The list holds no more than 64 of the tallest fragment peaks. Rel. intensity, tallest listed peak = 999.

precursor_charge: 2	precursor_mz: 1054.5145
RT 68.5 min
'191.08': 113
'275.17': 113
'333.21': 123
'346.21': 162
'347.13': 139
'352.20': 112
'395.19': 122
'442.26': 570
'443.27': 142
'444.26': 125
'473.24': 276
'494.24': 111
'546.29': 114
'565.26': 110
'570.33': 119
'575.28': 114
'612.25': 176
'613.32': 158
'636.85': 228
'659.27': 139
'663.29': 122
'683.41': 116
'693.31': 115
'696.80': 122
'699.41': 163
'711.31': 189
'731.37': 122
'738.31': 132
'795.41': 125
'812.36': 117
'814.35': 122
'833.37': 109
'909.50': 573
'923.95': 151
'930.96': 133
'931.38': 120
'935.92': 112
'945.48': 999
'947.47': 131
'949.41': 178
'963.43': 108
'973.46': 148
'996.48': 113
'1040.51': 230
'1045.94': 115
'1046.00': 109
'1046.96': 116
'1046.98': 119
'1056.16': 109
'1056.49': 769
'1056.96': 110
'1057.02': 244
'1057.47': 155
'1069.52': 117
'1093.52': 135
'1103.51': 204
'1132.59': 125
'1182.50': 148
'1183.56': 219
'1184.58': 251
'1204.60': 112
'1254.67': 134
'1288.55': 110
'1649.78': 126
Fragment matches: y4 at 442.26, y6 +LQ at 683.41, y8 +PE at 909.50, y9 +C[+57.0215] at 1069.52, y10 +N at 1183.56, b5 at 612.25, b6 +V at 711.31, b7 +T at 812.36, y7-NH3 at 795.41, b6-H2O at 693.31, b10-NH3 at 1182.50, p-NH3^2 at 1046.00
Call: FTTMMVTLNC[+57.0215]PELQPPTK (very strong, 99%)
PTMs: carbamidomethylation on C10
Formula: C92H150N22O28S3
Mass error: -0.4 ppm
Matched intensity: 23%
Protein match: Gremlin-1 (GREM1, O60565)
Protein positions: 149-166
Taxon: Homo sapiens
Neutral mass: 2107.014 Da
Residues whose order the peaks leave open: F1-M5, P11-E12, L13-Q14, P15-K18

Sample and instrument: organism=Homo sapiens. Sample conditions: material: esophagogastric junction tissue. Peptides were generated by digestion with trypsin. Note that the instrument was autoflex.